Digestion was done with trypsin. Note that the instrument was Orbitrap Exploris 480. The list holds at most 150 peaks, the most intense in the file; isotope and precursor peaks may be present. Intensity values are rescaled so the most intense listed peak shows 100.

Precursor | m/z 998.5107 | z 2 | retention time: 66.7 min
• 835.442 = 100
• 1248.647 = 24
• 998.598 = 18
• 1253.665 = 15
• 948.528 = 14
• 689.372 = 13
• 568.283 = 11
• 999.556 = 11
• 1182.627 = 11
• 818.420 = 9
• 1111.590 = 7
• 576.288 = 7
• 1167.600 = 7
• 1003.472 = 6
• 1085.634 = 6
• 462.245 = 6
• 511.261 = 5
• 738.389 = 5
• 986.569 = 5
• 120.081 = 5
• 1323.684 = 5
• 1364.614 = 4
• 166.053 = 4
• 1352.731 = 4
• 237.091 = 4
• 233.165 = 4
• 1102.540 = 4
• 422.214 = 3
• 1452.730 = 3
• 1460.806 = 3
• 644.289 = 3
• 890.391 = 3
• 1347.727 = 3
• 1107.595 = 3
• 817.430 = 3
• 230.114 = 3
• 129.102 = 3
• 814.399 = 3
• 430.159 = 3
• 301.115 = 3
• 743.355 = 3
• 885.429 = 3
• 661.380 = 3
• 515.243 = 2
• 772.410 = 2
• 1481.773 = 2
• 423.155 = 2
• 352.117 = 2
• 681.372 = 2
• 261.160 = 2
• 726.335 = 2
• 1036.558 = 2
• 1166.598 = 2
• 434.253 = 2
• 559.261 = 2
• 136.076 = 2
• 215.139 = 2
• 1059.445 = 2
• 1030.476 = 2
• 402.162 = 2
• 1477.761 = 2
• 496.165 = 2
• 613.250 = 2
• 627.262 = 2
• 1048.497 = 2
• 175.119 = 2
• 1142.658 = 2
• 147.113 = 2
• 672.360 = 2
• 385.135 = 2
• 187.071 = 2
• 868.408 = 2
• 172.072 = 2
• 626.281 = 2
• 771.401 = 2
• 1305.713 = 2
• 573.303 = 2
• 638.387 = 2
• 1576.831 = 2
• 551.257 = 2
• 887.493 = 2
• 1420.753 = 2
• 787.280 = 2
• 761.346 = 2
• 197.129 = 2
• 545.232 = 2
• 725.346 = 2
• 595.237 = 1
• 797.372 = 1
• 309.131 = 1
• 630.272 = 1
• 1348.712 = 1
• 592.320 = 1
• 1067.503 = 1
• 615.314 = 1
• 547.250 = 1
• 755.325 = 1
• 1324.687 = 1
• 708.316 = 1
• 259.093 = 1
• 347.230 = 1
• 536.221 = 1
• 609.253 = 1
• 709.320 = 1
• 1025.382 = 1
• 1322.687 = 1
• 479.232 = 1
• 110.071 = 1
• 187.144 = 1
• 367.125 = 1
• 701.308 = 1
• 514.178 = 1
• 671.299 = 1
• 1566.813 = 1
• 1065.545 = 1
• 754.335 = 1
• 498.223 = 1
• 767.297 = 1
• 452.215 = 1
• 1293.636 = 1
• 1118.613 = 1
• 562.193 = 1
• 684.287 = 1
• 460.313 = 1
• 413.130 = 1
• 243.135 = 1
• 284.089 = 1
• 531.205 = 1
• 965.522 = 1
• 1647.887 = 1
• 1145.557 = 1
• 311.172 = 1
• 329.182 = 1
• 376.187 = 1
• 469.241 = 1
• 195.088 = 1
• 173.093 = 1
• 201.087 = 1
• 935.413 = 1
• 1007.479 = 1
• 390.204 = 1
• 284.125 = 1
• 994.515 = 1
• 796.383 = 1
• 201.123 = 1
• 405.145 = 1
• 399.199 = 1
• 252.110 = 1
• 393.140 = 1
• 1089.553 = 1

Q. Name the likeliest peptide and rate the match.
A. LTNGEEVAAYIPGIGHNLQ - high, 99%

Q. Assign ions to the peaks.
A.
- H immonium, 110.07
- Y immonium, 136.08
- int. NG, 172.07
- int. GE, 187.07
- a2, 187.14
- int. GH, 195.09
- b2-H2O, 197.13
- b2, 215.14
- y2-NH3, 243.14
- int. HN, 252.11
- int. EE, 259.09
- int. NGE, 301.12
- int. GHN, 309.13
- b3-H2O, 311.17
- b3, 329.18
- int. TNGE, 402.16
- int. IGHN, 422.21
- int. NGEE, 430.16
- int. PGIGH, 462.25
- b5-NH3, 498.22
- y4, 511.26
- b5, 515.24
- y5-NH3, 551.26
- y5, 568.28
- int. PGIGHN, 576.29
- b6-H2O, 626.28
- b6-NH3, 627.26
- b6, 644.29
- y6, 681.37
- b7-H2O, 725.35
- b7-NH3, 726.34
- y7, 738.39
- b7, 743.36
- b8-H2O, 796.38
- b8-NH3, 797.37
- b8, 814.40
- y8-NH3, 818.42
- y8, 835.44
- b9-NH3, 868.41
- b9, 885.43
- y9, 948.53
- b10-H2O, 1030.48
- b10, 1048.50
- y10, 1111.59
- y11, 1182.63
- y12, 1253.67
- y13, 1352.73
- y14, 1481.77

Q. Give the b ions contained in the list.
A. b2, b3, b5, b6, b7, b8, b9 and b10.